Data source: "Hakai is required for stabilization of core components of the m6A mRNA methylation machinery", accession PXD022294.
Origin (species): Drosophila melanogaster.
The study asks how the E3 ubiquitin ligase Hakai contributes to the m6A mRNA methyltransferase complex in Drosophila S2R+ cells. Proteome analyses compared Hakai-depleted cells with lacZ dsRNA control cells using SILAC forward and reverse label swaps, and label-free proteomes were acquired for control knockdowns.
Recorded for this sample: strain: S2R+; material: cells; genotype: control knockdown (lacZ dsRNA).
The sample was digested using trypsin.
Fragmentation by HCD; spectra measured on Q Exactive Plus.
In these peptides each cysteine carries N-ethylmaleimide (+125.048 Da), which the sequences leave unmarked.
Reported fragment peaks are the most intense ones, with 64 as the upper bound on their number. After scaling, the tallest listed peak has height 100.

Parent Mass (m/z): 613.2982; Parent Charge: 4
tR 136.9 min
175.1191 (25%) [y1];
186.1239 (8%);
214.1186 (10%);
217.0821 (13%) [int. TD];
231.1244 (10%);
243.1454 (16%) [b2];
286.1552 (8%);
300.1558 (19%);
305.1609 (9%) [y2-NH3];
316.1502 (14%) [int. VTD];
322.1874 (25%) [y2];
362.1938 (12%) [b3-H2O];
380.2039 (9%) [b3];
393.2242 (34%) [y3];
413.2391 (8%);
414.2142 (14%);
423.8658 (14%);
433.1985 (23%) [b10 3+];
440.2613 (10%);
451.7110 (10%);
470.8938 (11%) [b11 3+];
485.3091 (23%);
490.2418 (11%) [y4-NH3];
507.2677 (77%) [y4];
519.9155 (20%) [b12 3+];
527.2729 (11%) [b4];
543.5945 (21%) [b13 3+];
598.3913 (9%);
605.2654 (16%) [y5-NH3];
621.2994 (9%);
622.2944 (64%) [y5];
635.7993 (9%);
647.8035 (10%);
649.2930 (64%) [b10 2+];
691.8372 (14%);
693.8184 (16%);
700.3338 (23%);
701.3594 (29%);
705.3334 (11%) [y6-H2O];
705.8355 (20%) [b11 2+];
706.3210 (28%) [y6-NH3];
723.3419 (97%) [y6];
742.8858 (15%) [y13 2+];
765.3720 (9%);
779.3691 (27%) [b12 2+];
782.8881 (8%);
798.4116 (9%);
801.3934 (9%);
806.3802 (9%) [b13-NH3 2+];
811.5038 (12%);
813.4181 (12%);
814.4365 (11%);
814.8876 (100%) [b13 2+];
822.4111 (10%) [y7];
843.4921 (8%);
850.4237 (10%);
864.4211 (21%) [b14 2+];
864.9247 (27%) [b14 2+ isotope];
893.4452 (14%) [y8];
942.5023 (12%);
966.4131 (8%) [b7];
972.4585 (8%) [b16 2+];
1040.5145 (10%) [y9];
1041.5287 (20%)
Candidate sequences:
  NKHFYEM(ox)PPHIFAVTDNAFR	99%
Modifications: oxidation on M7; Intensity explained: 70%; Backbone bonds with an ion: 14 of 19; Observed mass: 2449.164 Da; Stretches of unproven order: N1-K2, Y5-M7, P8-H10